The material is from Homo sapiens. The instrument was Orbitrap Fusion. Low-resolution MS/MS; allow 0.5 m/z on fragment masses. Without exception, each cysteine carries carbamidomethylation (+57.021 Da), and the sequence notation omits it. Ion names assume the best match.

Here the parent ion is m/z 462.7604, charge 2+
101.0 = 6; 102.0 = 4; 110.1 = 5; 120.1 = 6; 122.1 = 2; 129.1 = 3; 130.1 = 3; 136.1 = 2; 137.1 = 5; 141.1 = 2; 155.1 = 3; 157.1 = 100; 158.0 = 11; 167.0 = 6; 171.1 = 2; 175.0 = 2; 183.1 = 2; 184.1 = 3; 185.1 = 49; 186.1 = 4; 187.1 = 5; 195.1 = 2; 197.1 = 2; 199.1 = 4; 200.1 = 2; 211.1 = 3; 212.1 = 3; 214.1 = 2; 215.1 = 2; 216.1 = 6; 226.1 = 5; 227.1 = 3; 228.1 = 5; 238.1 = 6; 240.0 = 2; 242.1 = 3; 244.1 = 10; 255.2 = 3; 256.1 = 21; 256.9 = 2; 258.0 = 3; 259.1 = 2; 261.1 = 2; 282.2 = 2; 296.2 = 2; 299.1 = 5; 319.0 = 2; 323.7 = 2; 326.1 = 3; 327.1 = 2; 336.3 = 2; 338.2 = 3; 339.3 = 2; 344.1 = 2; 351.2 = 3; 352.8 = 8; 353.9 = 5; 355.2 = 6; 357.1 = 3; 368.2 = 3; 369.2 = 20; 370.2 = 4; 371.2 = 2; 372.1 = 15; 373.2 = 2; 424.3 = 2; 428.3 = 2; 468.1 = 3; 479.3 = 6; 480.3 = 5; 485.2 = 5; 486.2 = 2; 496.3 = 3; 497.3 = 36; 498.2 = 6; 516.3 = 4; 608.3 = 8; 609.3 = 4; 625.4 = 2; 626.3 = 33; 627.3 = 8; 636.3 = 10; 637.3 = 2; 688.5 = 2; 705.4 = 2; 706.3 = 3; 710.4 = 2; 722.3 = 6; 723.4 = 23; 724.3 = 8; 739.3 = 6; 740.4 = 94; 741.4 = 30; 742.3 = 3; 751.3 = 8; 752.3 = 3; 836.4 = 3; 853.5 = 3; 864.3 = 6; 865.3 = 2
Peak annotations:
| m/z | ion |
|---|---|
| 157.1 | a2 |
| 185.1 | y1 or b2 |
| 238.1 | y2-H2O |
| 256.1 | y2 |
| 282.2 | b3-NH3 |
| 299.1 | b3 |
| 351.2 | y3-H2O |
| 369.2 | y3 |
| 370.2 | y3 13C |
| 428.3 | b4 |
| 497.3 | y4 |
| 498.2 | y4 13C |
| 608.3 | y5-H2O |
| 626.3 | y5 |
| 627.3 | y5 13C |
| 723.4 | b7-NH3 or y6-NH3 |
| 740.4 | y6 |
| 741.4 | y6 13C |
| 836.4 | y7-NH3 |
| 853.5 | y7 |
Best hit: ALNEQIAR(+10.01)
Probability: 99%
Mods: a heavy SILAC label on R8 | Chemical formula: C32[13C]6H67N9[15N]4O13 | Theoretical neutral mass: 923.5064 Da | Cleavages seen: 6 of 7 | From protein: Kinetochore protein NDC80 homolog (NDC80, O14777) | Precursor neutral mass: 923.506 Da | Order not shown by the fragments: A7-R8